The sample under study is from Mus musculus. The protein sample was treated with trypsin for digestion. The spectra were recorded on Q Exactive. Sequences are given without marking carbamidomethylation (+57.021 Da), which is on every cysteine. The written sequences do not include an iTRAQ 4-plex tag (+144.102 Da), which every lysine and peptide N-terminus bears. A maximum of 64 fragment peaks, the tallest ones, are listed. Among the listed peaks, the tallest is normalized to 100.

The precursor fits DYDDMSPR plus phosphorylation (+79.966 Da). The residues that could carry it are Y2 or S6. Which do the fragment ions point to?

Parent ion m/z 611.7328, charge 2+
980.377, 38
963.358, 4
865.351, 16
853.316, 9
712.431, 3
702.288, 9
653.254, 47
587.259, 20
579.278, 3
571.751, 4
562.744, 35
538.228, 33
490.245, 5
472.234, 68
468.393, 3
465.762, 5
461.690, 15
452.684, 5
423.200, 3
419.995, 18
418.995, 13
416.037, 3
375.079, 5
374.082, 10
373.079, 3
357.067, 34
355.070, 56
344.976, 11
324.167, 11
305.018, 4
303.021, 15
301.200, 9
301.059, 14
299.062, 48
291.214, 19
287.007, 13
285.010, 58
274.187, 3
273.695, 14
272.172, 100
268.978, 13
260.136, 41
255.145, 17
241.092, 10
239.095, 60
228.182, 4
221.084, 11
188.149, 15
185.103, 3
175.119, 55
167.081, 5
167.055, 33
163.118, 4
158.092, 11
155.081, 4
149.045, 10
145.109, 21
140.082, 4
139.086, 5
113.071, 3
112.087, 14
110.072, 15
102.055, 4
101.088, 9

The answer is S6, corresponding to DYDDMS(+79.97)PR. Compatible with b2 at 423.200, b3 at 538.228 and b4 at 653.254: S6. Not compatible: Y2.

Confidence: 0.99
Assignments: 112.087 [immonium R-NH3]; 145.109 [whole tag]; 158.092 [y1-NH3]; 175.119 [y1]; 255.145 [y2-NH3]; 260.136 [b1]; 272.172 [y2]; 423.200 [b2]; 472.234 [y4-H3PO4]; 538.228 [b3]; 562.744 [parent-H3PO4²⁺]; 587.259 [y5-H3PO4]; 653.254 [b4]; 702.288 [y6-H3PO4]; 853.316 [b6-H3PO4]; 865.351 [y7-H3PO4]